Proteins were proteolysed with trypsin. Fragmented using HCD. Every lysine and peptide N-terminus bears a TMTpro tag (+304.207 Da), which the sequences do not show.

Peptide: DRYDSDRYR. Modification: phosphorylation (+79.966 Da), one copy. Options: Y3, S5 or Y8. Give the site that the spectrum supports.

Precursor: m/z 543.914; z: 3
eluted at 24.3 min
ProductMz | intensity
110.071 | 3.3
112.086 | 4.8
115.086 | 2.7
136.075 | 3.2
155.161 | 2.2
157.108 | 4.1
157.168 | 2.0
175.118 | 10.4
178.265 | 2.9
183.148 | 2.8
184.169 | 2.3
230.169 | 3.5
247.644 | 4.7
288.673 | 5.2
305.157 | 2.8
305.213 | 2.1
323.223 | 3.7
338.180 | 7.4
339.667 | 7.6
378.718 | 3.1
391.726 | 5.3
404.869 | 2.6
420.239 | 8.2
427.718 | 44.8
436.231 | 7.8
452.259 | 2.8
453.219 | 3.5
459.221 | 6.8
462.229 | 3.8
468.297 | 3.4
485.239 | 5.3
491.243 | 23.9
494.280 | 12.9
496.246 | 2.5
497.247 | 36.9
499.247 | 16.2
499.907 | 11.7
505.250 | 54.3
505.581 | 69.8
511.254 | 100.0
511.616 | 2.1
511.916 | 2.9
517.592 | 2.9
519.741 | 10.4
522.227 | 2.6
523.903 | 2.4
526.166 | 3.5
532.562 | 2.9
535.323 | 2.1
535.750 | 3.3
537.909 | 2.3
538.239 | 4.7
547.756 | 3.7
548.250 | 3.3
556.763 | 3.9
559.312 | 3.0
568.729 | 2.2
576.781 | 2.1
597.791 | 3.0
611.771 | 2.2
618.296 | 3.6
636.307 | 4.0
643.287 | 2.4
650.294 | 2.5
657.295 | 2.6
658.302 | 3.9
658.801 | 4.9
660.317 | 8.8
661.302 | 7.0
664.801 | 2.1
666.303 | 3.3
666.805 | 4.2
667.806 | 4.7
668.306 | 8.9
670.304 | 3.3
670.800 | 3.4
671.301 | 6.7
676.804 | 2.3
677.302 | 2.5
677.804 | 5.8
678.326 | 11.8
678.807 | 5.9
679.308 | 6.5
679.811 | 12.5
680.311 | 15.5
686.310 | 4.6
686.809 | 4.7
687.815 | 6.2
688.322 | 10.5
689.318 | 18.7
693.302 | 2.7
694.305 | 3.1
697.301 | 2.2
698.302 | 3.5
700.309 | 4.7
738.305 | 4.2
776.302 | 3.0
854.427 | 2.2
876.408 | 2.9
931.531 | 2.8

With the modification at S5, the peptide reads DRYDS[Phospho]DRYR. Looking at b4^2 at 427.718, y5 at 776.302 and b4 at 854.427, the match is with S5, not with Y3. Judged by y3^2 at 247.644, y2 at 338.180 and y3 at 494.280, the fit is to S5 and not to Y8.

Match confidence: secure
Ion assignments: 175.118 y1; 338.180 y2; 494.280 y3; 247.644 y3^2; 305.157 y4^2; 776.302 y5; 420.239 b1; 288.673 b2^2; 854.427 b4; 427.718 b4^2; 568.729 b6^2; 157.108 y1-H2O; 678.326 y5-H3PO4; 339.667 y5-H3PO4^2; 556.763 y8-H3PO4^2; 559.312 b2-NH3; 462.229 b5-H3PO4^2; 519.741 b6-H3PO4^2; 597.791 b7-H3PO4^2; 511.254 precursor-H3PO4^3; 537.909 precursor-H2O^3; 538.239 precursor-NH3^3; 112.086 R-NH3 immonium; 136.075 Y immonium; 305.213 cleaved tag